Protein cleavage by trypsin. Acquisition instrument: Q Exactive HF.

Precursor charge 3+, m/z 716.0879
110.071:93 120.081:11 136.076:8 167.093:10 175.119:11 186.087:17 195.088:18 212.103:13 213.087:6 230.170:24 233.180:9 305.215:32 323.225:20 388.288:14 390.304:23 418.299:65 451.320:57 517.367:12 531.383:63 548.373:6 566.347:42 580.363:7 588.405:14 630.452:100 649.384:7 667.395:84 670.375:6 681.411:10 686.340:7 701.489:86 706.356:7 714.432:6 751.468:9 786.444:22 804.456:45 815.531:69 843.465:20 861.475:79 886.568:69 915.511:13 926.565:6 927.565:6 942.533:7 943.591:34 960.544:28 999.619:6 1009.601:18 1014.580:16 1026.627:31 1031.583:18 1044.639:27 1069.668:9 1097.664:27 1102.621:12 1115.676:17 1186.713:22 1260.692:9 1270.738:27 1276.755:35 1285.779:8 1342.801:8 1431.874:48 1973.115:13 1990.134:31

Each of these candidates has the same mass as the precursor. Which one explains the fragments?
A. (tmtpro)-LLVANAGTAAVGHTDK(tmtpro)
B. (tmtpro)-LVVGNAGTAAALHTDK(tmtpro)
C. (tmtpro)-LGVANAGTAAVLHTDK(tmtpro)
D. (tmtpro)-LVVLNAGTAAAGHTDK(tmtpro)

A, namely (tmtpro)-LLVANAGTAAVGHTDK(tmtpro).

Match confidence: firm, 99%
Ion assignments: 110.071 imm H, 167.093 internal-GH-CO, 186.087 internal-AN, 195.088 internal-GH, 305.215 intact tag, 390.304 a1, 418.299 b1, 451.320 y1, 531.383 b2, 566.347 y2, 630.452 b3, 649.384 y3-H2O, 667.395 y3, 701.489 b4, 786.444 y4-H2O, 804.456 y4, 815.531 b5, 843.465 y5-H2O, 861.475 y5, 886.568 b6, 926.565 b7-NH3, 927.565 b7-NH3 isotope, 942.533 y6-H2O, 943.591 b7, 960.544 y6, 1026.627 b8-H2O, 1031.583 y7, 1044.639 b8, 1097.664 b9-H2O, 1102.621 y8, 1115.676 b9, 1186.713 b10, 1260.692 y10, 1285.779 b11, 1342.801 b12